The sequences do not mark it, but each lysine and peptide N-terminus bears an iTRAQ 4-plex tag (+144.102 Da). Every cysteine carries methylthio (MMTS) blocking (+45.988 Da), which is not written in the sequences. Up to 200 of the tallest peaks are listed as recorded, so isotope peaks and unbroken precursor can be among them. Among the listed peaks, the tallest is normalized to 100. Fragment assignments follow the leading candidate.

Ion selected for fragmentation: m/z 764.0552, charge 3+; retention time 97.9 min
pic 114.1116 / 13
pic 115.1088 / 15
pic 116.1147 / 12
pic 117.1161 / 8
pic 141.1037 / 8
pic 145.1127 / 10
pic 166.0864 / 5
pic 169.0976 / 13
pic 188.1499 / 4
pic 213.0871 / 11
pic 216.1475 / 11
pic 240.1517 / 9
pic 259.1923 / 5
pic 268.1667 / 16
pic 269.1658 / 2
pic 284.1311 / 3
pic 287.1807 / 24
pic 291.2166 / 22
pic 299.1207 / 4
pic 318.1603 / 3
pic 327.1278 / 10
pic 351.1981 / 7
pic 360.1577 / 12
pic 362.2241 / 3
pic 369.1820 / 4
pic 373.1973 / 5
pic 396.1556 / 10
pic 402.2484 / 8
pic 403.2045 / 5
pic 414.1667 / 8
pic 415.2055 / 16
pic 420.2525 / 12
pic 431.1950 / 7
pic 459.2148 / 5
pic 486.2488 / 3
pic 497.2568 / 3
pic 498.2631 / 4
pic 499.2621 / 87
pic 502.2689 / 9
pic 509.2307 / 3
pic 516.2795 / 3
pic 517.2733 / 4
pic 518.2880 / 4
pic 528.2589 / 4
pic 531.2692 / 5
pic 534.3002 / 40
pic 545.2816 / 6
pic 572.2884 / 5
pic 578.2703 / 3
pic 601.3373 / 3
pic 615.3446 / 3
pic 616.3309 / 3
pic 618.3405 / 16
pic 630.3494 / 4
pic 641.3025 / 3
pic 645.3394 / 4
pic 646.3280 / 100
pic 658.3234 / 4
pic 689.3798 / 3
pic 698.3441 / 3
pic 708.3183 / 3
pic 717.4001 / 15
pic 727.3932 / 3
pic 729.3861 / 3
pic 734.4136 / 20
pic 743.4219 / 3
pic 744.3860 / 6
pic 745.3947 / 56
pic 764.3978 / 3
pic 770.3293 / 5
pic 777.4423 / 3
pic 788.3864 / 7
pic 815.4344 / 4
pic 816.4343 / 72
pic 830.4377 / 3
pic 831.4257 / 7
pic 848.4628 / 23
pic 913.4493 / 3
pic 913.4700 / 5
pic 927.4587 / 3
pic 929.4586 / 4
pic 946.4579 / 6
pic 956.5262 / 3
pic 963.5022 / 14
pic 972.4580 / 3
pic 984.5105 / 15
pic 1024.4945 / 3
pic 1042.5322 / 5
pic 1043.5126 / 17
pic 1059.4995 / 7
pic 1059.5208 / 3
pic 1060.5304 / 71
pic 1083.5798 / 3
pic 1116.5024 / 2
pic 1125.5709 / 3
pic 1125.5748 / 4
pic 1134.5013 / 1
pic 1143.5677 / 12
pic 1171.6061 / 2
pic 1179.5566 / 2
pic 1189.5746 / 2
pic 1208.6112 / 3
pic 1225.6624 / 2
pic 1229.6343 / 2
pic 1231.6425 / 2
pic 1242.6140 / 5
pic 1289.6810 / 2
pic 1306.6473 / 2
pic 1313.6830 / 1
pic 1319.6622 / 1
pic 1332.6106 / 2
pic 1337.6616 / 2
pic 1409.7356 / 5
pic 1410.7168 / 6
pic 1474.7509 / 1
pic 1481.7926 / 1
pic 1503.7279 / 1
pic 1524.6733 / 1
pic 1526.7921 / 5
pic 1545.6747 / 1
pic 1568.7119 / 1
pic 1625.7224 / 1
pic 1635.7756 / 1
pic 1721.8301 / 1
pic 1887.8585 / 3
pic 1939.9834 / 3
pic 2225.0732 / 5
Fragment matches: 291.22 y_1+, 420.25 y_2+, 534.30 y_3+, 734.41 y_5+, 848.46 y_6+, 963.50 y_7+, 1060.53 y_8+, 1306.65 y_10+, 1474.75 y_12+, 216.15 b_1+, 287.18 b_2+, 499.26 b_4+, 646.33 b_5+, 745.39 b_6+, 816.43 b_7+, 913.47 b_8+, 984.51 b_9+, 1083.58 b_10+, 402.25 y_2-H2O+, 516.28 y_3-H2O+, 517.27 y_3-NH3+, 630.35 y_4-NH3+, 717.40 y_5-NH3+, 830.44 y_6-H2O+, 831.43 y_6-NH3+, 946.46 y_7-NH3+, 1042.53 y_8-H2O+, 1043.51 y_8-NH3+, 1143.57 y_9-CH4SO+, 1189.57 y_9-H2O+, 1313.68 y_11-CH4SO+, 1939.98 y_17-CH4SO+, 727.39 b_6-H2O+, 188.15 a_1+, 259.19 a_2+, 956.53 a_9+, 169.10 internal AP, 213.09 internal PD, 268.17 internal VAP, 327.13 internal PDN, 114.11 reporter ion, 115.11 reporter ion, 116.11 reporter ion, 117.12 reporter ion
Candidate sequences:
- AAPDFVAPAVM(ox)PDNSINEK (confidence 99%)
Monoisotopic mass: 2289.1555 Da | Error: -5.1 ppm | Matched intensity: 70% | Cleavages seen: 16 of 18 | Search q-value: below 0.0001 | Protein: Thioredoxin peroxidase (DN052_02080, A0A2W1KHJ0) | Residues: 8-26 | Precursor neutral mass: 2289.144 Da | Order taken from the database: P3-D4, S15-I16

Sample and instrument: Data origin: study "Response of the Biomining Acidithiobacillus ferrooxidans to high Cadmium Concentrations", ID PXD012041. Species sampled: Acidithiobacillus ferrooxidans ATCC 53993. Experimental condition: strain: ATCC 53993; material: cells; itraq mix: control (114), adapted to 100 mM CdSO4 (115), 60 min shock in 75 mM CdSO4 (116). Proteolytic enzyme: trypsin. Spectra were acquired on TripleTOF 5600.